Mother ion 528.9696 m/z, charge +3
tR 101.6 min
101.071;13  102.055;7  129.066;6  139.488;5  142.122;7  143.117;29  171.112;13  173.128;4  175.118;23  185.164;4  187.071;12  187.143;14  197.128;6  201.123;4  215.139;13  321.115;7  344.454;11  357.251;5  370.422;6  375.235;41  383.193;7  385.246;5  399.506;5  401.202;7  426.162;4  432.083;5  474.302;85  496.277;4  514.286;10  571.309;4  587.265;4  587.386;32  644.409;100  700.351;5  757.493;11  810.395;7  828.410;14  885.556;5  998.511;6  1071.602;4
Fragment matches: 175.118 (y(1)), 375.235 (y(3)), 474.302 (y(4)), 587.386 (y(5)), 644.409 (y(6)), 757.493 (y(7)), 885.556 (y(8)), 1071.602 (y(10)), 215.139 (b(2)), 385.246 (b(4)), 514.286 (b(5)), 571.309 (b(6)), 700.351 (b(7)), 828.410 (b(8)), 998.511 (b(10)), 197.128 (b(2)-H2O), 496.277 (b(5)-H2O), 810.395 (b(8)-H2O), 187.143 (a(2)), 357.251 (a(4)), 143.117 (int(GL-CO)), 171.112 (int(GL)), 173.128 (int(SL-CO)), 187.071 (int(EG)), 201.123 (int(SL)), 401.202 (int(TGLE)), 101.071 (imm Q), 102.055 (imm E)
Leading candidate: LTGLEGEQLGIVSLR - almost certain, 99%
Formula: C69H121N19O23
Theoretical neutral mass: 1583.8883 Da
Error: -0.8 ppm
Residues the ladder does not order: L1-T2, G3-L4, S13-L14

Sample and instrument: Conditions of this sample: material: cell-free expression reaction (PURE system); time: 16 h at 37 °C; extract: tryptic digest. Proteins were proteolysed with trypsin. Source instrument: Q Exactive.